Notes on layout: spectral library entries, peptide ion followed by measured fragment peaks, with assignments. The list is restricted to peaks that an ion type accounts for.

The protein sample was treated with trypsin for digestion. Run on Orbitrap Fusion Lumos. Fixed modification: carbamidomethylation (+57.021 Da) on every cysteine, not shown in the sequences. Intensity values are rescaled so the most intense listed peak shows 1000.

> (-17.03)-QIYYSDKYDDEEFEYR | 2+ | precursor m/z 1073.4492
(136.075 1000) imm(Y)
(158.093 26) y1-NH3
(175.119 122) y1
(197.128 27) a2
(244.129 43) DK internal
(251.101 39) YS internal
(299.139 104) YY-CO internal
(313.150 42) SDK-H2O internal
(321.154 39) y2-NH3
(327.133 35) YY internal
(331.161 31) SDK internal
(338.182 276) y2
(348.119 31) YSD-H2O internal
(360.192 32) a3
(366.130 25) YSD internal
(388.187 163) b3
(467.225 43) y3
(494.224 28) YSDK internal
(522.219 25) DKYD internal
(614.293 131) y4
(638.281 31) b5
(743.333 101) y5
(854.364 44) y6-H2O
(872.375 295) y6
(987.404 274) y7
(1026.453 42) b8-H2O
(1102.429 348) y8
(1265.494 555) y9
(1393.582 274) y10
(1508.625 52) y11
(1595.639 198) y12
Confidence: secure, 99%

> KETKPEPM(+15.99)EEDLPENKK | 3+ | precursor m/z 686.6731
(129.102 1000) y1-H2O
(130.086 97) y1-NH3
(147.113 138) y1
(199.108 77) PE-CO internal
(227.102 149) PE internal
(230.150 130) a2
(240.134 124) b2-H2O
(241.117 81) b2-NH3
(243.144 89) NK internal
(245.096 99) PM(+15.99) internal
(275.207 90) y2
(341.146 102) PEN internal
(359.193 80) b3
(389.249 157) y3
(469.242 191) PENK internal
(487.288 136) b4
(567.281 99) y14³⁺
(615.345 828) y5
(618.208 116) PM(+15.99)EED internal
(656.793 76) b11-H2O²⁺
(713.382 174) b6
(728.427 299) y6
(843.453 228) y7
(893.469 196) b8-CH4SO
(965.456 179) y16²⁺
(972.493 98) y8
(1101.534 272) y9
(1266.585 153) b11-CH4SO
(1281.634 222) y11-CH4SO
(1330.586 296) b11
(1345.627 457) y11
(1571.734 202) y13
(2058.000 296) p
Confidence: secure, 99%

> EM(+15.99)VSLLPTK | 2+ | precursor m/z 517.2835
(129.102 60) y1-H2O
(130.086 51) y1-NH3
(147.112 136) y1
(171.112 34) PT-CO internal
(187.108 25) VS internal
(199.107 63) PT internal
(213.086 84) b2-CH4SO
(248.159 103) y2
(259.074 536) b2-H2O
(277.084 118) b2
(282.180 81) VSL-H2O internal
(300.191 32) VSL internal
(327.202 78) y3-H2O
(345.212 1000) y3
(358.141 101) b3-H2O
(445.175 121) b4-H2O
(458.296 215) y4
(571.379 90) y5
(658.412 508) y6
(757.480 412) y7
Confidence: secure, 99%

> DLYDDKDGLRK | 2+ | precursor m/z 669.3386
(129.102 61) y1-H2O
(136.075 372) imm(Y)
(201.123 542) a2
(229.118 198) b2
(244.129 20) DK internal
(279.096 48) YD internal
(303.212 27) y2
(358.723 40) y6²⁺
(392.180 25) b3
(394.123 54) YDD internal
(416.294 24) y3
(473.318 314) y4
(588.344 228) y5
(596.286 50) b10²⁺
(602.813 20) y10-H2O²⁺
(660.333 90) p-H2O²⁺
(716.439 210) y6
(813.450 19) y7-H2O
(831.467 329) y7
(865.352 59) b7
(928.480 38) y8-H2O
(929.468 39) y8-NH3
(946.492 509) y8
(1091.541 118) y9-H2O
(1109.555 853) y9
(1222.642 197) y10
(1337.665 1000) p
Confidence: secure, 99%